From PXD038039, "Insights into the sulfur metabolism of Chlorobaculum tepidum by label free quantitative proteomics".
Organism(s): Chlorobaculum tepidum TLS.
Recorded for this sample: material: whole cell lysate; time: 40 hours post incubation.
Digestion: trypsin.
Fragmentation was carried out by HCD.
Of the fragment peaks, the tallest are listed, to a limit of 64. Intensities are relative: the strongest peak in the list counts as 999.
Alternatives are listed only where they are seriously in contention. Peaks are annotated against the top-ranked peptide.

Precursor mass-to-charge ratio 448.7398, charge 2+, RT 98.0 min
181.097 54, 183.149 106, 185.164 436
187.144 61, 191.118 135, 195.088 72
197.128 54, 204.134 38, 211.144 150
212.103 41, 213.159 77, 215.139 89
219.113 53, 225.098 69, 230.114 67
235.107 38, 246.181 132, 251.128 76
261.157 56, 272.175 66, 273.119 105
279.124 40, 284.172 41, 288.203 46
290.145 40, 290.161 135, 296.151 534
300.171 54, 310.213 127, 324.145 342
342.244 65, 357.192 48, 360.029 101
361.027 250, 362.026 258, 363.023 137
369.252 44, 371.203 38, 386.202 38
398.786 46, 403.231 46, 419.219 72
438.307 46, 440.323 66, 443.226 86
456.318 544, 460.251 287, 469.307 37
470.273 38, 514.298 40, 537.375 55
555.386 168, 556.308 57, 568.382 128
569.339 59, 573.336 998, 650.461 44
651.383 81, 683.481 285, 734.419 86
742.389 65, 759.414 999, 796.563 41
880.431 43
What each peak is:
290.145 → y2+
403.231 → y3+
460.251 → y4+
573.336 → y5+
759.414 → y6+
324.145 → b2+
273.119 → y2-NH3+
386.202 → y3-NH3+
443.226 → y4-NH3+
556.308 → y5-NH3+
742.389 → y6-NH3+
371.203 → y6-H2O++
419.219 → b3-H2O+
296.151 → a2+
272.175 → int. WL-CO
300.171 → int. WL
357.192 → int. WLG
470.273 → int. WLGL
Candidate peptides:
1. HWLGLDR	99%
Chemical formula: C41H61N13O10 | Calculated monoisotopic mass: 895.4664 Da | Precursor error: -1.5 ppm | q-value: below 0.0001 | Precursor neutral mass: 895.465 Da | Residues whose order the peaks leave open: D6-R7